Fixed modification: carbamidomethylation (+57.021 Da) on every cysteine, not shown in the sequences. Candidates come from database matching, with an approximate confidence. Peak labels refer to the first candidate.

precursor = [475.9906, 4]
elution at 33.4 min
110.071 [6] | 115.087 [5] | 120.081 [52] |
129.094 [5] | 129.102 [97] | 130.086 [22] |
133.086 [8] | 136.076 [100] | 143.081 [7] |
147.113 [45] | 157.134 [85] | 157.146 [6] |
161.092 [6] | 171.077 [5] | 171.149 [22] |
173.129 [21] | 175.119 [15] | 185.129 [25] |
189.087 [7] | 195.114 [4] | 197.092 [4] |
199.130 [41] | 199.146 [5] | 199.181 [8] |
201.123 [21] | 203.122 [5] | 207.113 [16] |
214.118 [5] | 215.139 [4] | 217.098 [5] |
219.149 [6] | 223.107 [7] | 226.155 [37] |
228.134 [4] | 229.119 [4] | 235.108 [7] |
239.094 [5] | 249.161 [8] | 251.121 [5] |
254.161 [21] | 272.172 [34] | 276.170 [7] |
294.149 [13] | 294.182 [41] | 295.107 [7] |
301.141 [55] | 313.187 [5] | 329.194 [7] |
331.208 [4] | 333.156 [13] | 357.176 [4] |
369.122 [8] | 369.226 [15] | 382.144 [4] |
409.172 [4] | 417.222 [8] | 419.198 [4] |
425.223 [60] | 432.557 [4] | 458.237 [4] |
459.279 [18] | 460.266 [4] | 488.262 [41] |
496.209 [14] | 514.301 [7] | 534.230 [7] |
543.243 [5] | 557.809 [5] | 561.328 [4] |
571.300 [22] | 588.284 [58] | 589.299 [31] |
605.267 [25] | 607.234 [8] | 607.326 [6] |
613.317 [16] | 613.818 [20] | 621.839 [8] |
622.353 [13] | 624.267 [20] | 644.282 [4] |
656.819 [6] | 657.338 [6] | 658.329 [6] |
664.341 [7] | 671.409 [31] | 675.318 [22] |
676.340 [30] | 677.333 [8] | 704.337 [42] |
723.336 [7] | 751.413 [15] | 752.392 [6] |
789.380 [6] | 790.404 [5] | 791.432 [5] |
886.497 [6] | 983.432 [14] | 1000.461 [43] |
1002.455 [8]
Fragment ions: 120.081 Imm-F; 129.102 y1-H2O; 130.086 y1-NH3; 136.076 Imm-Y; 147.113 y1; 207.113 b3-H2O++; 276.170 y2-H2O; 294.182 y2; 313.187 int SPK; 382.144 int SYM; 409.172 int YASS; 425.223 y3; 588.284 y4; 589.299 b5; 613.317 y10++; 613.818 b11++; 656.819 y11++; 657.338 b12++; 658.329 b6-H2O; 675.318 y5; 676.340 b6; 983.432 y8-NH3; 1000.461 y8
Best candidate: (+42.01)-PKYASSPKPNNSYMFK
ID confidence: probable
Precursor error: +7.5 ppm
Matched intensity: 42%
Protein match: Glucocorticoid-induced transcript 1 protein (GLCCI1, Q86VQ1)
Protein positions: 401-416
Observed mass: 1899.933 Da
Order not fixed by the main ion series: P1-S5, P7-K8, P9-N11

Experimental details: Sample from Homo sapiens. These are HCD spectra.